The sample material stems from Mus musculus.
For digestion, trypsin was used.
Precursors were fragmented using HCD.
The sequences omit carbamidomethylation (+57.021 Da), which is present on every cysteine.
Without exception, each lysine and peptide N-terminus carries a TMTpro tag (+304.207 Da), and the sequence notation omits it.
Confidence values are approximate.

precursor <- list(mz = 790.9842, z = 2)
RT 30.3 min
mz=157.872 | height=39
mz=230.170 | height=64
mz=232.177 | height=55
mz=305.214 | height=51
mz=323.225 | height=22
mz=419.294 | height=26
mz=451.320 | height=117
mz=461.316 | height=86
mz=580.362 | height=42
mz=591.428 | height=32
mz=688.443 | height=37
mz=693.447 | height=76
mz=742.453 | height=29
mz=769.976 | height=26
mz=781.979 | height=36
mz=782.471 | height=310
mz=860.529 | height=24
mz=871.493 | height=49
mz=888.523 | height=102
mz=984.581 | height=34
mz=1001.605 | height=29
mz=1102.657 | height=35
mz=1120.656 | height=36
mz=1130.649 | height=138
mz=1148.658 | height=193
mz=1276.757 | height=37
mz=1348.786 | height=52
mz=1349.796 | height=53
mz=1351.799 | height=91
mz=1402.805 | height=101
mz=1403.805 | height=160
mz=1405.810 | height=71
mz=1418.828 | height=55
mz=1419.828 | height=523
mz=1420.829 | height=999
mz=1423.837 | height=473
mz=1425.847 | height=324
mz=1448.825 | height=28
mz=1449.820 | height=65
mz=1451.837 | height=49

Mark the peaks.
305.214 = tag ion, 451.320 = y1, 461.316 = b1, 580.362 = y2, 688.443 = b3, 693.447 = y3, 742.453 = b4-NH3, 781.979 = precursor-H2O²⁺, 782.471 = precursor-NH3²⁺, 860.529 = a5, 871.493 = b5-NH3, 888.523 = b5, 984.581 = b6-NH3, 1001.605 = b6, 1102.657 = a7, 1120.656 = y7, 1130.649 = b7

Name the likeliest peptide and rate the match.
RINAEIEK 99%

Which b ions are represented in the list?
b1, b3, b5, b6 and b7.

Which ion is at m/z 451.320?
The m/z 451.320 peak is y1, meaning the last residue (K), charge 1+.

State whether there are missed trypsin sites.
The enzyme failed to cut after R1, giving a count of 1.

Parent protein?
Guanine nucleotide-binding protein subunit alpha-11 (Gna11, P21278), residues 20 to 27.